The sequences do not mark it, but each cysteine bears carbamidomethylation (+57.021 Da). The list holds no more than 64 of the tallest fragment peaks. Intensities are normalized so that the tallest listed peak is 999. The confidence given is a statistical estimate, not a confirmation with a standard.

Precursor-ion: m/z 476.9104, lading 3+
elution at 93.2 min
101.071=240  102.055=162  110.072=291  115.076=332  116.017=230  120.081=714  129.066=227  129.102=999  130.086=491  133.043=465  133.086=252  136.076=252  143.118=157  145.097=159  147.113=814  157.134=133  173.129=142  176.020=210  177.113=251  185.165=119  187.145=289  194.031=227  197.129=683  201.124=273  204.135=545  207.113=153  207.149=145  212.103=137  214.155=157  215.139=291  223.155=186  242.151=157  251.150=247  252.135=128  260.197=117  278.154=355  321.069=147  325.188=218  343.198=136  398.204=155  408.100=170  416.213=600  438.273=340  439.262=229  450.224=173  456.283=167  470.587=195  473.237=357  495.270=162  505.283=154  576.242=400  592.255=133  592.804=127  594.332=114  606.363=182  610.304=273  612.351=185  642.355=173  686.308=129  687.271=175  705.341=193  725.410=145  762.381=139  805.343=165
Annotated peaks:
129.102	y1-H2O
147.113	y1
416.213	y4
204.135	y2
130.086	y1-NH3
133.043	imm(C(cam))
576.242	y5
438.273	b4-H2O
101.071	a1
439.262	b4-NH3
325.188	b3-H2O
606.363	b6-H2O
687.271	y6-NH3
456.283	b4
805.343	y7
214.155	a2
242.151	b2
398.204	y4-H2O
725.410	b7
343.198	b3
What it could be:
  QLTLPATQCPDGK (0.99)
Modified residues: only the fixed ones
Elemental formula: C60H101N17O21S
Precursor mass error: +1.1 ppm
Cleavages seen: 9 of 12
Neutral mass: 1427.709 Da

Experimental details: Origin (species): Homo sapiens. Sample details: material: colorectal tissue, microdissected cells (FFPE); clinical group: adenoma. Which fragmentation method? HCD.